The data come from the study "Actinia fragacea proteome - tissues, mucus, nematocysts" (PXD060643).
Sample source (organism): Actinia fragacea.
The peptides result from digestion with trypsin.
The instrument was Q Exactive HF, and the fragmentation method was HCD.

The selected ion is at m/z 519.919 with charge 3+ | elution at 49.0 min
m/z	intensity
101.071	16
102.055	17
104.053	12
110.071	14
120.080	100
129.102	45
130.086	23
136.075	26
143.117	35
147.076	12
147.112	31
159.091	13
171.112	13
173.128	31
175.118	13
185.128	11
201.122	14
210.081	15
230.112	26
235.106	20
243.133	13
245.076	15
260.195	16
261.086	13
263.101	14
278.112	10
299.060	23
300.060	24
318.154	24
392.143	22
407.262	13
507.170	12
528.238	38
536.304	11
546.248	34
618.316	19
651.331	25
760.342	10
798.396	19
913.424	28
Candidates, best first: {"KDGSGTVDFDEFIK": "confident, 99%"}
PTMs: none; Chemical formula: C69H104N16O25; Calculated monoisotopic mass: 1556.7359 Da; Bond coverage: 8 of 13; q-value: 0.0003; Source protein: Calcyphosin-like protein (LOC116299150, A0A6P8ICR7); Position in protein: 87-100; Cleavage: one end was not made by the enzyme; Order not fixed by the main ion series: K1-T6
Ion assignments: 147.112 [y1], 260.195 [y2], 407.262 [y3], 536.304 [y4], 651.331 [y5], 798.396 [y6], 913.424 [y7], 546.248 [b6], 760.342 [b8], 129.102 [y1-H2O], 130.086 [y1-NH3], 528.238 [b6-H2O], 173.128 [int(TV-CO)], 201.122 [int(TV)], 235.106 [int(DF-CO)], 245.076 [int(DE)], 263.101 [int(DF)], 392.143 [int(FDE)], 507.170 [int(DFDE)], 102.055 [E immonium], 120.080 [F immonium]